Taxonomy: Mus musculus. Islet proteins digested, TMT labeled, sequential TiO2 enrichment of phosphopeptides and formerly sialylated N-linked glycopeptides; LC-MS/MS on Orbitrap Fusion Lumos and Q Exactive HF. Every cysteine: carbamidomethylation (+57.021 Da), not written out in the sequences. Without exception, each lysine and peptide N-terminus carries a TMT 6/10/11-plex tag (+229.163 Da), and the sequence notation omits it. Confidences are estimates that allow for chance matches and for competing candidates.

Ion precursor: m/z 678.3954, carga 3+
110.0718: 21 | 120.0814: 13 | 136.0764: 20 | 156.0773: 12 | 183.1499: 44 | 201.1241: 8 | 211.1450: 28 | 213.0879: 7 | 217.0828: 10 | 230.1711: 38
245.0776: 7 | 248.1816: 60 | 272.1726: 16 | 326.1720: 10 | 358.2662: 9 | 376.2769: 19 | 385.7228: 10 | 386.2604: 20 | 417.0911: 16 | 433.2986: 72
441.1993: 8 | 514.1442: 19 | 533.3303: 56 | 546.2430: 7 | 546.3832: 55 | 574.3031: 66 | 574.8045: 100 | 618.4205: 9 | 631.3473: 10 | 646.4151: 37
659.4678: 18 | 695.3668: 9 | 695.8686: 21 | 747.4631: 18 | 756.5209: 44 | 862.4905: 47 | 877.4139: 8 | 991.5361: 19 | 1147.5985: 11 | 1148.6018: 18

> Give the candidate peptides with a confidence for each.
GVFITN(deam)ETGQPLIGK [high]

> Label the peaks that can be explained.
y1	376.2769
y2	433.2986
y3	546.3832
y4	659.4678
y5	756.5209
b2	386.2604
b3	533.3303
b4	646.4151
b5	747.4631
b6	862.4905
b7	991.5361
a2	358.2662
a4	618.4205
int PL-CO	183.1499
int PL	211.1450
int TN(deam)	217.0828
int N(deam)E	245.0776
imm(F)	120.0814
tag ion	230.1711